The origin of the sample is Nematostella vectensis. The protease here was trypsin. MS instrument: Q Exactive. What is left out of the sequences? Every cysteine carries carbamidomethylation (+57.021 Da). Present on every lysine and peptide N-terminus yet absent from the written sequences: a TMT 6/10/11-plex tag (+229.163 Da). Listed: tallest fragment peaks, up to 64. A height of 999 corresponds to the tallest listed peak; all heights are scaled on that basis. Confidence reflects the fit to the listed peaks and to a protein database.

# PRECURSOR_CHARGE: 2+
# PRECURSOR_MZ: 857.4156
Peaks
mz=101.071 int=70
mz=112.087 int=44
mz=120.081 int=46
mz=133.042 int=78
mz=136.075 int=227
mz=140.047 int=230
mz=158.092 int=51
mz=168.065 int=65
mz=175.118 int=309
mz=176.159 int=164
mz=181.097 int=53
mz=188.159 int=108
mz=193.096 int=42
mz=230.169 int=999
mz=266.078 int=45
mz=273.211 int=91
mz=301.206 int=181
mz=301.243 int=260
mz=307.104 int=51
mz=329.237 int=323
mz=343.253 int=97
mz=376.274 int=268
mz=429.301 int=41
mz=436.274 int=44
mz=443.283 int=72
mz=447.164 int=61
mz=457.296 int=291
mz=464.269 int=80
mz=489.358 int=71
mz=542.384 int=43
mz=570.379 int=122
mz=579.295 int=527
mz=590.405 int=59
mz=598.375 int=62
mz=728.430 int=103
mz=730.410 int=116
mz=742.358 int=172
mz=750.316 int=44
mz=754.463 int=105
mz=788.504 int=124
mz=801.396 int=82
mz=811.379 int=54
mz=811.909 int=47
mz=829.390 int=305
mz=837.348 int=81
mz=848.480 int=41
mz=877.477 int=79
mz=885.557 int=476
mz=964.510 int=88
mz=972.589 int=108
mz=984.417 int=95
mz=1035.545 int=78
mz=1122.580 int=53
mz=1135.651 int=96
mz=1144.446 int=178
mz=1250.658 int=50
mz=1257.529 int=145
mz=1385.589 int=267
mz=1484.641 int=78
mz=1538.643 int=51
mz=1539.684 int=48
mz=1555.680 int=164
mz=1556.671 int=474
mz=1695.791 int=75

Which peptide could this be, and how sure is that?
VQLCFSASQCER
Probability correct: 0.99
Could also be: none found

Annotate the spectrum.
  175.118 y1
  750.316 y6
  837.348 y7
  984.417 y8
  1144.446 y9
  1257.529 y10
  1385.589 y11
  329.237 b1
  457.296 b2
  570.379 b3
  730.410 b4
  877.477 b5
  964.510 b6
  1035.545 b7
  1122.580 b8
  158.092 y1-NH3
  447.164 y3-NH3
  301.243 a1
  429.301 a2
  542.384 a3
  101.071 Q immonium
  112.087 R-NH3 immonium
  120.081 F immonium
  133.042 C(cam) immonium
  230.169 cleaved tag

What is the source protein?
NTR domain-containing protein (NEMVEDRAFT_v1g238195, A7RH10), residues 213 to 224.

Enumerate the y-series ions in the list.
y1, y6, y7, y8, y9, y10 and y11.

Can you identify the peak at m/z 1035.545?
The ion observed at m/z 1035.545 is b7. It represents the first 7 residues (VQLCFSA), charge 1+.

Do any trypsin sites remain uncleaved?
Missed sites: 0.